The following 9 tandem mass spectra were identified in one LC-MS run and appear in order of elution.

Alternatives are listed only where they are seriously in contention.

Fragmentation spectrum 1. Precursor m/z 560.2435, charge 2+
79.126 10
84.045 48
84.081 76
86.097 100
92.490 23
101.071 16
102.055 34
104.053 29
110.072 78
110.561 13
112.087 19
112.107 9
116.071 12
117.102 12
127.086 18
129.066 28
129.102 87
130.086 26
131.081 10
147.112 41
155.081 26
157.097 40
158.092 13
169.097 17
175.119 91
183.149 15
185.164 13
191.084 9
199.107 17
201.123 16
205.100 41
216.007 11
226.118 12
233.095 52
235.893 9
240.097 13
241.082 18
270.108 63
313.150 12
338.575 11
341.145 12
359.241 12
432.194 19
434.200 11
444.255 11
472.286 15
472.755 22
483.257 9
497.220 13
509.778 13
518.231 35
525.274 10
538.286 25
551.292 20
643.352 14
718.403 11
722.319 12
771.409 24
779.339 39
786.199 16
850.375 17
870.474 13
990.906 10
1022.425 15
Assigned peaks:
| m/z | ion |
|---|---|
| 175.12 | y1 +R |
| 518.23 | y6 |
| 722.32 | y8 +GF |
| 779.34 | y9 +G |
| 850.38 | y10 +A |
| 1022.43 | y12 +GD |
| 155.08 | b2 +PG |
| 270.11 | b3 +D |
| 341.15 | b4 +A |
| 158.09 | y1-17 |
| 127.09 | a2 |
| 313.15 | a4 |
| 112.09 | R-17 immonium |
Assignment: PGDAGGFGGGGDR
Estimated probability: 0.99
Modifications: none
Share of listed intensity explained: 24%
Organism: Sparus aurata
Neutral mass: 1118.472 Da
Residues whose order the peaks leave open: G6-F7, G8-D12

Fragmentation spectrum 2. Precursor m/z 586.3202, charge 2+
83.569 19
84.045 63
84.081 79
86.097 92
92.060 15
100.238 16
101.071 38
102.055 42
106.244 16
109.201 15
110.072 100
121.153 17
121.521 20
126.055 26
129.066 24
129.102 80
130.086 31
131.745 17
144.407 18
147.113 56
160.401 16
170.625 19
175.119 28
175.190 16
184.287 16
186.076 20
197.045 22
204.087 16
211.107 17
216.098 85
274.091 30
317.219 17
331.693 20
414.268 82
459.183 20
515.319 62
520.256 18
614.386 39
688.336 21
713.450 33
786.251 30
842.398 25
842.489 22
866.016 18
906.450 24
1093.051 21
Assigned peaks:
| m/z | ion |
|---|---|
| 147.11 | y1 +K |
| 317.22 | y3 +VA |
| 414.27 | y4 +P |
| 515.32 | y5 +T |
| 614.39 | y6 +V |
| 713.45 | y7 +V |
| 842.49 | y8 +E |
| 216.10 | b2 +TN |
| 459.18 | b4 +NE |
| 129.10 | y1-18 |
| 130.09 | y1-17 |
| 84.05 | E-18 immonium |
| 84.08 | K-17 immonium |
| 102.06 | E immonium |
Assignment: TNNEVVTPVAK
Estimated probability: 0.99
Modifications: none
Share of listed intensity explained: 47%
Organism: Sparus aurata
Neutral mass: 1170.626 Da
Residues whose order the peaks leave open: T1-N2, V9-A10

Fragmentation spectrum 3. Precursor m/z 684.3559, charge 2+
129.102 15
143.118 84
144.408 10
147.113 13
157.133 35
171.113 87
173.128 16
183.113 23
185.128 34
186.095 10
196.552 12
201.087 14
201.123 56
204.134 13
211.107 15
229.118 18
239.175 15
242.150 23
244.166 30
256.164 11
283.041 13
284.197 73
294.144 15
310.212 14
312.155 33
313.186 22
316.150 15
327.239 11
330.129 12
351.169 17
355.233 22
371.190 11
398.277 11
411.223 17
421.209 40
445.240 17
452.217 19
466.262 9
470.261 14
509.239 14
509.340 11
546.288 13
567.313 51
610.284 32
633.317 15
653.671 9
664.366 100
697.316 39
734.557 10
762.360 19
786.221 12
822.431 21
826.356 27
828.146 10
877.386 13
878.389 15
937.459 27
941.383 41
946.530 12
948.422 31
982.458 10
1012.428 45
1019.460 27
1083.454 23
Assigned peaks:
| m/z | ion |
|---|---|
| 147.11 | y1 +K |
| 244.17 | y2 +P |
| 470.26 | y4 +PE |
| 567.31 | y5 +P |
| 664.37 | y6 +P |
| 822.43 | y8 +SA |
| 937.46 | y9 +D |
| 229.12 | b2 +EV |
| 129.10 | y1-18 |
| 211.11 | b2-18 |
| 312.16 | b3-18 |
| 411.22 | b4-18 |
| 201.12 | a2 |
| 316.15 | internal TVD |
| 421.21 | internal PPPE |
Assignment: EVTVDSAPPPEPK via the M+2 peak
Estimated probability: 0.90
Modifications: none
Share of listed intensity explained: 30%
Organism: Sparus aurata
Neutral mass: 1366.697 Da (M+2 peak)
Residues whose order the peaks leave open: E1-V2, T3-V4, S6-A7, P10-E11

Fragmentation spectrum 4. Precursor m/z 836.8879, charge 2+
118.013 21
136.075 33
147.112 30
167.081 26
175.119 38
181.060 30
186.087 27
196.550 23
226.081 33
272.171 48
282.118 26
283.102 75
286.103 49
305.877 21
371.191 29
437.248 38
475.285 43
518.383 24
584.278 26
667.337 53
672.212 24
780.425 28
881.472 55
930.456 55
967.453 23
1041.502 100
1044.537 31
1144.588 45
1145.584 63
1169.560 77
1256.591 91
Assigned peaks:
| m/z | ion |
|---|---|
| 175.12 | y1 +R |
| 437.25 | y3 +YV |
| 667.34 | y5 +TE |
| 780.43 | y6 +L |
| 881.47 | y7 +T |
| 1041.50 | y8 +C[+57.0215] |
| 1169.56 | y9 +Q |
| 1256.59 | y10 +S |
| 286.10 | b3-18 |
| 136.08 | Y immonium |
Assignment: ESSLSQC[+57.0215]TLTEYVR
Estimated probability: 0.90
Modifications: carbamidomethylation on C7
Share of listed intensity explained: 44%
Neutral mass: 1671.761 Da
Residues whose order the peaks leave open: E1-L4, T10-E11, Y12-V13

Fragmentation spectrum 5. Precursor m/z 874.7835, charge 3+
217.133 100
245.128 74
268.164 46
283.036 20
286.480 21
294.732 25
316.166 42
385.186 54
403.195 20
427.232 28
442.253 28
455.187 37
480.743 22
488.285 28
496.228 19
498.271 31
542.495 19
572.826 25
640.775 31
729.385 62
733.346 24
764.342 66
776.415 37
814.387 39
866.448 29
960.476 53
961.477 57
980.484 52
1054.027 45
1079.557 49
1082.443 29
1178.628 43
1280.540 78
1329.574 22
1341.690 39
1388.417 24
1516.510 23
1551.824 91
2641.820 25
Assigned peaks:
| m/z | ion |
|---|---|
| 729.39 | y7 |
| 866.45 | y8 +H |
| 980.48 | y9 +N |
| 1079.56 | y10 +V |
| 1178.63 | y11 +V |
| 1341.69 | y12 +Y |
| 1551.82 | y14 +PL |
| 776.42 | y14(2+) |
| 1054.03 | y19(2+) |
| 245.13 | b2 +PF |
| 316.17 | b3 +A |
| 403.20 | b4 +S |
| 385.19 | b4-18 |
| 498.27 | b5-18 |
| 217.13 | a2 |
| 268.16 | internal GPI |
| 455.19 | internal PNNE |
Assignment: PFASLPNNETPLYVVNHGETGPIR
Estimated probability: 0.90
Modifications: none
Share of listed intensity explained: 55%
Organism: Sparus aurata
Neutral mass: 2621.329 Da
Residues whose order the peaks leave open: P1-F2, P6-T10, P11-L12, G18-R24

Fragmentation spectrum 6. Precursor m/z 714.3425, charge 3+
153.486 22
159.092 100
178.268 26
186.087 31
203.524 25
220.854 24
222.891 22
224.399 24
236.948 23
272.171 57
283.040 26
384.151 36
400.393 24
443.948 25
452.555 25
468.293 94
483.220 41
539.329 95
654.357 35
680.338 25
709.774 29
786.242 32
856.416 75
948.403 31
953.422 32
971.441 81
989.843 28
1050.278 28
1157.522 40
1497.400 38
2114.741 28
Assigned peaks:
| m/z | ion |
|---|---|
| 272.17 | y2 +PR |
| 468.29 | y4 +PV |
| 539.33 | y5 +A |
| 654.36 | y6 +D |
| 856.42 | y8 +SD |
| 971.44 | y9 +D |
| 1157.52 | y10 +W |
| 384.15 | b4-18 |
| 483.22 | b5-18 |
| 186.09 | internal GQ |
| 159.09 | W immonium |
Assignment: ESGQVQIELWDSDDAPVPR
Estimated probability: 0.90
Modifications: none
Share of listed intensity explained: 56%
Organism: Sparus aurata
Neutral mass: 2140.006 Da
Peptide ends: one end was not made by the enzyme
Residues whose order the peaks leave open: E1-L9, S12-D13, P16-V17, P18-R19

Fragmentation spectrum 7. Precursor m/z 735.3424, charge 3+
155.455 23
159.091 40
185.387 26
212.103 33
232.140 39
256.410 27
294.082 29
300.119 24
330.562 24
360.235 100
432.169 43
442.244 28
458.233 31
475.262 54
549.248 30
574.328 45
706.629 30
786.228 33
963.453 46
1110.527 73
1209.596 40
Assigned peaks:
| m/z | ion |
|---|---|
| 360.24 | y3 +GRK |
| 475.26 | y4 +N[+0.9840] |
| 574.33 | y5 +V |
| 963.45 | y8 +EEM |
| 1110.53 | y9 +F |
| 1209.60 | y10 +V |
| 458.23 | y4-17 |
| 432.17 | internal NMW |
| 159.09 | W immonium |
Assignment: FDTTVNMWVFEEMVN[+0.9840]GRK
Estimated probability: 0.85
Modifications: deamidation on N15
Share of listed intensity explained: 58%
Organism: Sparus aurata
Neutral mass: 2203.005 Da
Residues whose order the peaks leave open: F1-W8, E11-M13, G16-K18

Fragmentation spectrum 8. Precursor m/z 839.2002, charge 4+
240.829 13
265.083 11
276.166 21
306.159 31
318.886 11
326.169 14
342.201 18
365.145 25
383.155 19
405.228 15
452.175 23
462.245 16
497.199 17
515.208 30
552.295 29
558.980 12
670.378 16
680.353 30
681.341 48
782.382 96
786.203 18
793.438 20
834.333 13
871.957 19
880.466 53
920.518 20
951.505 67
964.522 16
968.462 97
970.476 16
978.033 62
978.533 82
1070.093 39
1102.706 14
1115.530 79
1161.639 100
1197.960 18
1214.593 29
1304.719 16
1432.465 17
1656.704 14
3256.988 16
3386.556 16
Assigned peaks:
| m/z | ion |
|---|---|
| 306.16 | y2 +MR |
| 405.23 | y3 +V |
| 552.30 | y4 +F |
| 681.34 | y5 +E |
| 782.38 | y6 +T |
| 968.46 | y7 +W |
| 1115.53 | y8 +F |
| 1214.59 | y9 +V |
| 342.20 | b3 +IVE |
| 670.38 | b6 +LSQ |
| 920.52 | b8 +IH |
| 1304.72 | b11 +LDR |
| 978.03 | b17(2+) |
| 1070.09 | b19(2+) +LA |
| 326.17 | internal PVE |
| 978.53 | b17(2+) iso1 |
Assignment: IVELSQIHLDRPVEPLDLAVFWTEFVMR via the M+1 peak
Estimated probability: 0.90
Modifications: none
Share of listed intensity explained: 52%
Organism: Sparus aurata
Neutral mass: 3352.772 Da (M+1 peak)
Residues whose order the peaks leave open: I1-E3, L4-Q6, I7-H8, L9-R11, P12-D17, L18-A19, M27-R28

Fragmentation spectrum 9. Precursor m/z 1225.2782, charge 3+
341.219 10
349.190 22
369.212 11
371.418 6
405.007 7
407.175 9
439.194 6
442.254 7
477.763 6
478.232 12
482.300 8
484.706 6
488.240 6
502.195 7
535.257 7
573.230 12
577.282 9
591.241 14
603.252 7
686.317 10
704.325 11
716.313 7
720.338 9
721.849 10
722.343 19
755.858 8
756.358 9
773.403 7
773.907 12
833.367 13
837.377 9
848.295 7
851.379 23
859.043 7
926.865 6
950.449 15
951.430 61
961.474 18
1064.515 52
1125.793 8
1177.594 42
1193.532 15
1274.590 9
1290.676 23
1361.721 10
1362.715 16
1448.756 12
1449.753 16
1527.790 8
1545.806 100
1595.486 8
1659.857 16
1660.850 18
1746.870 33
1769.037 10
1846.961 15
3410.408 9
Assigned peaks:
| m/z | ion |
|---|---|
| 349.19 | y3 +MAK |
| 478.23 | y4 +E |
| 837.38 | y7 +DML |
| 951.43 | y8 +N |
| 1064.52 | y9 +I |
| 1177.59 | y10 +L |
| 1290.68 | y11 +L |
| 1361.72 | y12 +A |
| 1448.76 | y13 +S |
| 1545.81 | y14 +P |
| 773.40 | y14(2+) |
| 1659.86 | y15 +N |
| 1746.87 | y16 +S |
| 722.34 | b7 |
| 851.38 | b8 +E |
| 950.45 | b9 +V |
| 1193.53 | b12 +DAG |
| 1527.79 | y14-18 |
| 591.24 | b6-18 |
| 704.33 | b7-18 |
| 833.37 | b8-18 |
| 1274.59 | b13-18 |
| 341.22 | internal LIN |
| 369.21 | internal PSAL |
| 482.30 | internal PSALL |
| 773.91 | y14(2+) iso1 |
| 1362.72 | y12 iso1 |
| 1449.75 | y13 iso1 |
| 1660.85 | y15 iso1 |
Assignment: TFDSSALEVDAGVFAM[+15.9949]GLVSNPSALLINDMLEMAK via the M+1 peak
Estimated probability: 0.90
Modifications: oxidation on M16
Share of listed intensity explained: 72%
Neutral mass: 3672.813 Da (M+1 peak)
Residues whose order the peaks leave open: T1-L7, D10-G12, V13-V19, D29-L31, M33-K35

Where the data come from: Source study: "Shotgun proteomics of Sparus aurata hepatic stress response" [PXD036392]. Organism(s): Sparus aurata. Recorded for this sample: material: liver; trial: overcrowding; time: 54 days. The digesting enzyme was trypsin. Acquisition was done on Q Exactive.